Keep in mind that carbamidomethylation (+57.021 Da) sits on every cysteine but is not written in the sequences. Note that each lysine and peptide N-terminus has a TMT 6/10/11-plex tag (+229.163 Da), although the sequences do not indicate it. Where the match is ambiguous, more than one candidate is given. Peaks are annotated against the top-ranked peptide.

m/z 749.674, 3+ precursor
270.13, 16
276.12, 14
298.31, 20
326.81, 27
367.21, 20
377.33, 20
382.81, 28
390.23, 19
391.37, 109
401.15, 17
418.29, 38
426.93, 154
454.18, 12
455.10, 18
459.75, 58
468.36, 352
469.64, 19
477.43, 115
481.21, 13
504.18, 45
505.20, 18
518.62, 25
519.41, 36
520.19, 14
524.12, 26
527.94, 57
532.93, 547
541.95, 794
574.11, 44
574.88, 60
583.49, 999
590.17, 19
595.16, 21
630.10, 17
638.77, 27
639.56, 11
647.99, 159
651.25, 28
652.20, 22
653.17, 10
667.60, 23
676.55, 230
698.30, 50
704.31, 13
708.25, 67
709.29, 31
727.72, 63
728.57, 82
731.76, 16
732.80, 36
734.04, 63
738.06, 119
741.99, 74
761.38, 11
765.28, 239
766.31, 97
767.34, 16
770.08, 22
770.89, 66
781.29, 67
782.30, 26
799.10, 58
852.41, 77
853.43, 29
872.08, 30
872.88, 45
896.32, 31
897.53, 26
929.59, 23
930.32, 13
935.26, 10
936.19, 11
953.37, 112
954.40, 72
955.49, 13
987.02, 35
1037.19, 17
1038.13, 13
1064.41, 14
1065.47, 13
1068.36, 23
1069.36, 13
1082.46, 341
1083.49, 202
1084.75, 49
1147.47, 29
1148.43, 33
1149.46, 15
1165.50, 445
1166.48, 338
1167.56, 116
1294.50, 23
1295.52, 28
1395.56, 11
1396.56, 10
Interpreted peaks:
- y4, 504.18
- y5 +F, 651.25
- y6 +G, 708.25
- y7 +G, 765.28
- y8 +M, 896.32
- y10 +DG, 1068.36
- y11 +P, 1165.50
- y11²⁺, 583.49
- y13 +TE, 1395.56
- y13²⁺, 698.30
- b1 +H, 367.21
- b3 +NN, 595.16
- b5 +GE, 781.29
- b5²⁺, 391.37
- b6 +A, 852.41
- b6²⁺, 426.93
- b8 +TE, 1082.46
- b8²⁺, 541.95
- b11²⁺ +PDG, 676.55
- b12²⁺ +M, 741.99
- b16²⁺, 929.59
- y11-H2O, 1147.47
- y11-NH3, 1148.43
- b12-H2O²⁺, 732.80
- y9-H2O²⁺ or b7-H2O²⁺, 468.36
- y9²⁺ or b7²⁺, 477.43
- y12²⁺ or b10²⁺, 647.99
- y9 or b7, 953.37
- y4 isotope, 505.20
- y6 isotope, 709.29
- y7 isotope, 766.31
- b5 isotope, 782.30
- b6 isotope, 853.43
- y10 isotope, 1069.36
- b8 isotope, 1083.49
- y11-NH3 isotope, 1149.46
- y11 isotope, 1166.48
- y13 isotope, 1396.56
Top hit: HNNGEATEPDGMGGFNNTR
How sure: confident
Elemental formula: C88[13C]4H140N29[15N]O34S
Monoisotopic mass: 2245.9973 Da
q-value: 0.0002
Protein: AMP-activated protein kinase glycogen-binding domain-containing protein (PAPYR_6562, A0ABQ8UGH8)
Protein positions: 236-254
Protein's organism: Paratrimastix pyriformis
Observed mass: 2246.000 Da

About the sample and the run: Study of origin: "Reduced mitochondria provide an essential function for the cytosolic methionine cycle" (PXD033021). Species of origin: Paratrimastix pyriformis. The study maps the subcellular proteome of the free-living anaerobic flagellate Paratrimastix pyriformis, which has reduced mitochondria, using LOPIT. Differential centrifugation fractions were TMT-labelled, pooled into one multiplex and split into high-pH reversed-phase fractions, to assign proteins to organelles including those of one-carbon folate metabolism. The sample: material: cells; tmt channels: differential centrifugation subcellular fractions (LOPIT). The enzyme used for digestion was trypsin. Precursors were fragmented using CID; instrument: Orbitrap Fusion. The fragment scans are low resolution (about ±0.5 m/z).